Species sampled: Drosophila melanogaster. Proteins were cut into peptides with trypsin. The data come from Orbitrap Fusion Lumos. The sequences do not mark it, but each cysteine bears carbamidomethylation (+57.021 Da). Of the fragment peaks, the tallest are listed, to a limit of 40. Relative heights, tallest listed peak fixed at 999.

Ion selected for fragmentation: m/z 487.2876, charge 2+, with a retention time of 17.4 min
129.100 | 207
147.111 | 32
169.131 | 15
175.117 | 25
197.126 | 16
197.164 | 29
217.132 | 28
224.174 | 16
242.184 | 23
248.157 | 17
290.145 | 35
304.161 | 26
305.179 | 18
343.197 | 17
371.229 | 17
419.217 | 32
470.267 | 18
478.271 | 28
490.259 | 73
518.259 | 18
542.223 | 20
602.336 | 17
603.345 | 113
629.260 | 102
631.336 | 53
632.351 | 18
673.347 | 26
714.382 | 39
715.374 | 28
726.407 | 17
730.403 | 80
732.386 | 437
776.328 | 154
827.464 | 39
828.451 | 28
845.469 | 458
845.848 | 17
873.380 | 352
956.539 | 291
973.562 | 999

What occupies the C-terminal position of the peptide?
Lysine, i.e. K.

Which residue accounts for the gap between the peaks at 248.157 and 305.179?
Gap 57.022: glycine (G), residue mass 57.021.

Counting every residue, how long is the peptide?
Its length is 9 residues.

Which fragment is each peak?
973.562	parent+
845.469	y8+
732.386	y7+
129.100	y1-H2O+
603.345	y6+
490.259	y5+
827.464	b8+
714.382	y7-H2O+
419.217	y4+
147.111	y1+
478.271	parent-H2O++
715.374	y7-NH3+
828.451	y8-NH3+
242.184	b2+
305.179	y3+
248.157	y2+
726.407	b7+
371.229	b3+
224.174	b2-H2O+

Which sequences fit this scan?
* KLEIANGTK, probability 99%

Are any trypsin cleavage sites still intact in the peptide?
Count: 1. Location: after K1.

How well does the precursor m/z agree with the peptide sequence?
Calculated m/z 487.2875 implies an error of +0.3 ppm.